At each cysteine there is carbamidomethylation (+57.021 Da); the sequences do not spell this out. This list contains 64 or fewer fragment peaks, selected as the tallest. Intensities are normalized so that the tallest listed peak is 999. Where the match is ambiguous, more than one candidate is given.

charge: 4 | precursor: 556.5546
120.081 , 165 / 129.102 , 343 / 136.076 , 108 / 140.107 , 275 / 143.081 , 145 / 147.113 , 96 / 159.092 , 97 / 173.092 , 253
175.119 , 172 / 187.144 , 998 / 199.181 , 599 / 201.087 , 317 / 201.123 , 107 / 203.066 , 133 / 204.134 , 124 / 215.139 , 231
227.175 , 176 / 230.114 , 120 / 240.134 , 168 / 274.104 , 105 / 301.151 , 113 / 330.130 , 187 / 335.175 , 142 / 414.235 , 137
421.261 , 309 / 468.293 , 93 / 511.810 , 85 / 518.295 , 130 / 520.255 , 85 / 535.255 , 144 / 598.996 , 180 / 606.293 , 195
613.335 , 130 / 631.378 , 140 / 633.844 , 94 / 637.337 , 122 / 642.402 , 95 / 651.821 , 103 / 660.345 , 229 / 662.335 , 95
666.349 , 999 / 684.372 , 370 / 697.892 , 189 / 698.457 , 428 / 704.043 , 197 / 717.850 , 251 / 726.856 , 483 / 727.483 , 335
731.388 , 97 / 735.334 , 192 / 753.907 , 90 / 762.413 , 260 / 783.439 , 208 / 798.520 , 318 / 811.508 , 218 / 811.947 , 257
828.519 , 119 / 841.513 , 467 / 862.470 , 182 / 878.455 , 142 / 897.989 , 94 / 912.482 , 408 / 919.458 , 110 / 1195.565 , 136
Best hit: LLSDATVEKDESHAGK(+56.03)VVLR
Reliability: 75%
Alternative assignments: something else, 25%
Precursor neutral mass: 2222.189 Da
Interpreted peaks:
y1: 175.119
a2: 199.181
b2: 227.175
int(SDA): 274.104
y8 2+: 468.293
y9 2+: 511.810
y16 3+: 598.996
y11 2+: 633.844
y17 3+: 637.337
y18 3+: 666.349
y12 2+: 697.892
y19 3+: 704.043
y6: 727.483
y13 2+: 762.413
y7: 798.520
y14 2+: 811.947
y15 2+: 862.470
y16 2+: 897.989

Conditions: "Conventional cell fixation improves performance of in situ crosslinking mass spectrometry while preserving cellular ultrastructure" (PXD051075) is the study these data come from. Species in the dataset: Escherichia coli and Homo sapiens. Recorded for this sample: strain: A549; material: cells; treatment: 4% formaldehyde fixation; dose: 1 mM labeling reagent; time: 30 min labeling; medium: Ham's F-12K with 10% FBS. Digestion protease: trypsin. Note that the data were acquired on Orbitrap Eclipse with HCD fragmentation.